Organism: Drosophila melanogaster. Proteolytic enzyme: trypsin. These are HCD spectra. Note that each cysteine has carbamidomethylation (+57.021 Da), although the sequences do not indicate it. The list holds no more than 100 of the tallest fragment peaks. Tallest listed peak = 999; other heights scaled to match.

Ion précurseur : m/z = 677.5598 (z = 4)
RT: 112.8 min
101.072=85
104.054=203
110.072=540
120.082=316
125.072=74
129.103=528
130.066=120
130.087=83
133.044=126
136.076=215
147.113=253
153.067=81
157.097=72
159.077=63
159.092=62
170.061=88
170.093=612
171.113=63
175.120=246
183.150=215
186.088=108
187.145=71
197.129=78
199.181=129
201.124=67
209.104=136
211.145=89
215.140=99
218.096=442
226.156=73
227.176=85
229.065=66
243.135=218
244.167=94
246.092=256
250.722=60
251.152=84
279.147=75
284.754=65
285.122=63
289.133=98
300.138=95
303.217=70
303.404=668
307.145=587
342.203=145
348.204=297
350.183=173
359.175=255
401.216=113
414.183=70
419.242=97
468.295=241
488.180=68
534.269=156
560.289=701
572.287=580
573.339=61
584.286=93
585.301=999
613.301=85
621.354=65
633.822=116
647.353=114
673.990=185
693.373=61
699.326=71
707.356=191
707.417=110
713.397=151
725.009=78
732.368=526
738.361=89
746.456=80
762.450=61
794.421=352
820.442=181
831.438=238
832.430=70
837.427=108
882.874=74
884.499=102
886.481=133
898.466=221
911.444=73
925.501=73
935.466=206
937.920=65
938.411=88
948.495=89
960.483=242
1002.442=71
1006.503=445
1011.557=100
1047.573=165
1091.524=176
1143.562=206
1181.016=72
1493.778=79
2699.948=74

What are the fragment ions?
y1 = 175.12, y3 = 401.22, y5 = 585.30, y6 = 732.37, y7 = 831.44, y8 = 960.48, y9 = 1091.52, y15²⁺ = 937.92, y16²⁺ = 1002.44, b2 = 246.09, b3 = 359.18, b2-NH3 = 229.07, a2 = 218.10, imm(M) = 104.05, imm(H) = 110.07, imm(F) = 120.08, imm(C(cam)) = 133.04

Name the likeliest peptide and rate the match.
NMLLTMEHECNDKMEVFPSPER (0.99)

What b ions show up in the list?
b2 and b3.

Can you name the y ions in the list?
y1, y3, y5, y6, y7, y8, y9, y15 and y16.